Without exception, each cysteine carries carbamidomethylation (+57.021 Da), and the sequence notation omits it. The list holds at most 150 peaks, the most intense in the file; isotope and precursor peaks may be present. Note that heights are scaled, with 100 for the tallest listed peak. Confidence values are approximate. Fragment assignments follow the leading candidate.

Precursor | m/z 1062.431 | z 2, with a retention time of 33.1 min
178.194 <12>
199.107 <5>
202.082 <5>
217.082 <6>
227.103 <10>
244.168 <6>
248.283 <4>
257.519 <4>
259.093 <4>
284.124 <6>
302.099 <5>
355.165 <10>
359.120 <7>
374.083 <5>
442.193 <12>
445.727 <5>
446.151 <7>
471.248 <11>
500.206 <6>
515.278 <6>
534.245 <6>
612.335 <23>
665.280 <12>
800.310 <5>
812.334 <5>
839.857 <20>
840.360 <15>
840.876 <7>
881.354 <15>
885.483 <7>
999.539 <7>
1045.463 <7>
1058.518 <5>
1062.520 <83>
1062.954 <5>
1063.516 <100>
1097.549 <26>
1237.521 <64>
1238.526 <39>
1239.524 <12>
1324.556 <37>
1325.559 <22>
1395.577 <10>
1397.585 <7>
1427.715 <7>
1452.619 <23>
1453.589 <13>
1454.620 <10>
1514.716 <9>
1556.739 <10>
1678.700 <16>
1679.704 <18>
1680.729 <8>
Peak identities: 534.245: y(4); 665.280: y(5); 881.354: y(7); 1237.521: y(11); 1324.556: y(12); 1395.577: y(13); 1452.619: y(14); 1678.700: y(16); 839.857: y(16) 2+; 302.099: b(3); 359.120: b(4); 446.151: b(5); 800.310: b(9); 217.082: a(2); 199.107: int(PE-CO); 202.082: int(GGS); 227.103: int(PE); 259.093: int(EE); 284.124: int(PEG); 442.193: int(PEGAS); 840.360: y(16) 2+ 13C; 1238.526: y(11) 13C; 1239.524: y(11) 13C2; 1325.559: y(12) 13C; 1679.704: y(16) 13C
Interpretation: DEGGSPEGASPSTASEMEEEK
Match confidence: firm, 99%
Explained intensity: 48%; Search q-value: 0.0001; Protein match: Patatin-like phospholipase domain-containing protein 6 (PNPLA6, Q8IY17); Location: 1335-1355; Taxon: Homo sapiens; Order not fixed by the main ion series: D1-G3, P6-E7, P11-A14, S15-E16, E18-K21

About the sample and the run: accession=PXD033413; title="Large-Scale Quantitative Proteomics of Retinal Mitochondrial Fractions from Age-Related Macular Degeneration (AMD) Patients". Sample: Homo sapiens. Sample details: material: retinal pigment epithelium, organelle-enriched fraction; clinical group: no AMD (Minnesota Grading System stage 1). Protein cleavage by trypsin. Instrument for these spectra: Orbitrap Fusion Lumos.